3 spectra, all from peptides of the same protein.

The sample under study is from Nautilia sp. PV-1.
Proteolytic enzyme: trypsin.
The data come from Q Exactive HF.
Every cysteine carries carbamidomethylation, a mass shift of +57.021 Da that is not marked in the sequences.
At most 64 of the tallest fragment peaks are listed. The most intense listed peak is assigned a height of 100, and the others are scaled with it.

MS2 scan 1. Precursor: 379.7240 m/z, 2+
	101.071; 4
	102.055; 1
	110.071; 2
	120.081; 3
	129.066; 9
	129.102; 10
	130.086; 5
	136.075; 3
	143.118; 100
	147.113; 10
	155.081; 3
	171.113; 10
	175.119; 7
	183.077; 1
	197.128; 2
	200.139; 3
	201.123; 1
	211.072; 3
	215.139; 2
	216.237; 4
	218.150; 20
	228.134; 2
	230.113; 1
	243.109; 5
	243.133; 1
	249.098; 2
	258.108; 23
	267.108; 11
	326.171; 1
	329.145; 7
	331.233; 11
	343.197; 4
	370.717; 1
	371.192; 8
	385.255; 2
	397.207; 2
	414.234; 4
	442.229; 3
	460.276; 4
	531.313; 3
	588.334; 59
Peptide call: GIGAEIAK 99%
Matched peaks: 101.071 is int(GA-CO) | 102.055 is immonium E | 129.066 is int(GA) | 129.102 is y1-H2O | 130.086 is y1-NH3 | 143.118 is a2 | 147.113 is y1 | 171.113 is b2 | 200.139 is a3 | 201.123 is y2-NH3 | 215.139 is int(EI-CO) | 218.150 is y2 | 228.134 is b3 | 243.133 is int(EI) | 258.108 is int(GAE) | 331.233 is y3 | 370.717 is precursor-H2O++ | 371.192 is int(IGAE) | 460.276 is y4 | 531.313 is y5 | 588.334 is y6

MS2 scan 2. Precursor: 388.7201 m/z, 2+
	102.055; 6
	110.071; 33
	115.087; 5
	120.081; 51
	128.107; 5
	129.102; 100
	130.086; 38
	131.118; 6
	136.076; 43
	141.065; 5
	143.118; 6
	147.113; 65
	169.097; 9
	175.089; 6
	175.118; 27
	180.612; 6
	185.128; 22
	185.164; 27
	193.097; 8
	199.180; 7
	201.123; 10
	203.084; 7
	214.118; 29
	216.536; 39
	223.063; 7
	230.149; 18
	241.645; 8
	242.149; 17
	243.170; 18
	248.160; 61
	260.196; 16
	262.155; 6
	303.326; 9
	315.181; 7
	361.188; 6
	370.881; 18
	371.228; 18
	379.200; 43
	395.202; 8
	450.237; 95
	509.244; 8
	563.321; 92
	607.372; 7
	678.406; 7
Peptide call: GGVIAMTK 99%
Matched peaks: 129.102 is y1-H2O | 130.086 is y1-NH3 | 147.113 is y1 | 175.089 is int(AM-CO) | 185.128 is int(IA) | 203.084 is int(AM) | 214.118 is b3 | 230.149 is y2-H2O | 248.160 is y2 | 361.188 is y3-H2O | 379.200 is y3 | 450.237 is y4 | 563.321 is y5

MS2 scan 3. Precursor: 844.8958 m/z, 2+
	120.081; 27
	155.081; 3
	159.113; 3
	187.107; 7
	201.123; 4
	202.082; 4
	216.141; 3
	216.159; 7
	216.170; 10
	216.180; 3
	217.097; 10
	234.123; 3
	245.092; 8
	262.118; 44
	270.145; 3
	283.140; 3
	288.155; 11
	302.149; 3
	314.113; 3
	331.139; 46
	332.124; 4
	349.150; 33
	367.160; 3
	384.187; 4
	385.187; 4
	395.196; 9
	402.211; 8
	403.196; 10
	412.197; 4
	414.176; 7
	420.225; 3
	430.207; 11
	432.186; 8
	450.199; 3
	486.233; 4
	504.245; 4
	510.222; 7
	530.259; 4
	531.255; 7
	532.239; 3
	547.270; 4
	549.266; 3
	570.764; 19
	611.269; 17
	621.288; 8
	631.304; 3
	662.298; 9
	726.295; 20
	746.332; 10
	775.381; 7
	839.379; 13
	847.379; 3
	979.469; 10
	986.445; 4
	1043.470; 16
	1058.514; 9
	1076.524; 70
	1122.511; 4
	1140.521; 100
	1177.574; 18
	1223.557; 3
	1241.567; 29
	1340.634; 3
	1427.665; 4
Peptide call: FNSVTPGFIDTDM[Oxidation]TK 99%
Matched peaks: 120.081 is immonium F | 155.081 is int(PG) | 159.113 is int(SV-CO) | 187.107 is int(SV) | 201.123 is int(VT) | 202.082 is int(NS) | 234.123 is a2 | 245.092 is b2-NH3 | 262.118 is b2 | 270.145 is int(SVT-H2O) | 288.155 is int(SVT) | 302.149 is int(PGF) | 331.139 is b3-H2O | 332.124 is b3-NH3 | 349.150 is b3 | 395.196 is y3 | 403.196 is int(TPGF) | 430.207 is b4-H2O | 510.222 is y4 | 530.259 is int(PGFID) | 531.255 is b5-H2O | 532.239 is b5-NH3 | 547.270 is y5-CH4SO | 549.266 is b5 | 570.764 is y10++ | 611.269 is y5 | 621.288 is y11++ | 631.304 is int(PGFIDT) | 662.298 is y6-CH4SO | 726.295 is y6 | 775.381 is y7-CH4SO | 839.379 is y7 | 979.469 is y9-CH4SO | 986.445 is y8 | 1043.470 is y9 | 1076.524 is y10-CH4SO | 1122.511 is y10-H2O | 1140.521 is y10 | 1177.574 is y11-CH4SO | 1223.557 is y11-H2O | 1241.567 is y11 | 1340.634 is y12 | 1427.665 is y13

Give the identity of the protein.
3-oxoacyl-[acyl-carrier-protein] reductase (fabG, B9L7V7, Nautilia profundicola).

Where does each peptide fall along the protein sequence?
GIGAEIAK (16-23), GGVIAMTK (160-167), FNSVTPGFIDTDMTK (180-194).

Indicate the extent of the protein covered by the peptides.
Coverage by residue: 31 of 247 (13%).